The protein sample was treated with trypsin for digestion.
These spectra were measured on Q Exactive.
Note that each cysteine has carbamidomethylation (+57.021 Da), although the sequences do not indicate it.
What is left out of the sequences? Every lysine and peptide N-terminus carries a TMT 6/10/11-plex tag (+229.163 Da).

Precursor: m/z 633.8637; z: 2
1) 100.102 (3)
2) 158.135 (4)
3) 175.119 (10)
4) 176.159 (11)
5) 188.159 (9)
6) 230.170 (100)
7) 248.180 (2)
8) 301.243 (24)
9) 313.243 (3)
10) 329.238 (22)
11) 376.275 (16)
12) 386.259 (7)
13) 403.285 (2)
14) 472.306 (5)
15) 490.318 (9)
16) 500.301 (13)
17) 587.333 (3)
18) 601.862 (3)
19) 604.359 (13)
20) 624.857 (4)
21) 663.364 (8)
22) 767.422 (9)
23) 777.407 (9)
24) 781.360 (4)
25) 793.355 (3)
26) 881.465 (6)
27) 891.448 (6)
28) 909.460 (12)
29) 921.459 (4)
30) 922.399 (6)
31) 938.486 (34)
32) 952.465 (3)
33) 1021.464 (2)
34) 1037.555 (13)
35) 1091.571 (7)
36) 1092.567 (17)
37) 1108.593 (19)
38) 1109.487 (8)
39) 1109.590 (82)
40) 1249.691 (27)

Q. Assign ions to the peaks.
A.
230.170  tag ion
301.243  a1
329.238  b1
376.275  y1
386.259  b2
472.306  a3
490.318  y2
500.301  b3
587.333  y3-NH3
604.359  y3
624.857  precursor-H2O(2+)
663.364  b4
767.422  y4
777.407  b5
881.465  y5
891.448  b6
921.459  y6-NH3
938.486  y6

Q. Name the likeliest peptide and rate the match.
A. VGNYNNK (very strong)

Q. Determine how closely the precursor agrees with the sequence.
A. The error is -0.4 ppm relative to the theoretical m/z of 633.8640.

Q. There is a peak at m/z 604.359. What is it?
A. m/z 604.359: y3, the last 3 residues (NNK), charge 1+.

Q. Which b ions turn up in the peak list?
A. b1, b2, b3, b4, b5 and b6.

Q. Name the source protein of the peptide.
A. Uncharacterized protein (NEMVEDRAFT_v1g160897, A7RNE0), residues 28 to 34 (other genes whose proteins hold it: 1).